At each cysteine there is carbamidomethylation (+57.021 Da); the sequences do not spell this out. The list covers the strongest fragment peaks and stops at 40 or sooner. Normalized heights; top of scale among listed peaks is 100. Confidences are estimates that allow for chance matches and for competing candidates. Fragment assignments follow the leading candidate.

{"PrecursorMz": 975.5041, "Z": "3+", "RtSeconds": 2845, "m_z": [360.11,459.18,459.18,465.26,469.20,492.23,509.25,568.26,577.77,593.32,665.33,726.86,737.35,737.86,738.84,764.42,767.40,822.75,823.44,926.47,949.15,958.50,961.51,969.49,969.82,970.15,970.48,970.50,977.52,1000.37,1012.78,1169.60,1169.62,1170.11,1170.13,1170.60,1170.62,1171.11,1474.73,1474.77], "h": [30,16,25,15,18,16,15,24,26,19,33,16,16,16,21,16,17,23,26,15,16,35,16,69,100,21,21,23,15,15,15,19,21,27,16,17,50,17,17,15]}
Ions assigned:
509.25 → y4
665.33 → y6
764.42 → y7
958.50 → y9
593.32 → y12++
737.86 → y15++
1170.11 → y23++
822.75 → y24+++
360.11 → b3
459.18 → b4
577.77 → b10++
726.86 → b13++
1012.78 → b20++
492.23 → y4-NH3 or y15+++
969.82 → precursor-H2O+++
What it could be: {"ETEVKPGQWVAILGACGGLGHVGVQYAK": "good, 90%"}
Mods: only the fixed ones; Elemental formula: C131H206N36O38S; Calculated mass: 2923.5014 Da; Precursor mass error: -3.8 ppm; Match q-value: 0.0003

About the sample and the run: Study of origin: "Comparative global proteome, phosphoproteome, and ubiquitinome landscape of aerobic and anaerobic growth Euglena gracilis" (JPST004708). Sample organism: Euglena gracilis. Sample conditions: strain: NIES-48; material: cells; treatment: aerobic; medium: nitrogen-free modified Cramer-Myers medium pH 3.5; extract: K-epsilon-GG ubiquitin remnant peptide enrichment; method: timsTOF HT, 60 min gradient, DDA. The peptides result from digestion with trypsin. Fragments were measured at unit resolution, so match them within 0.5 m/z.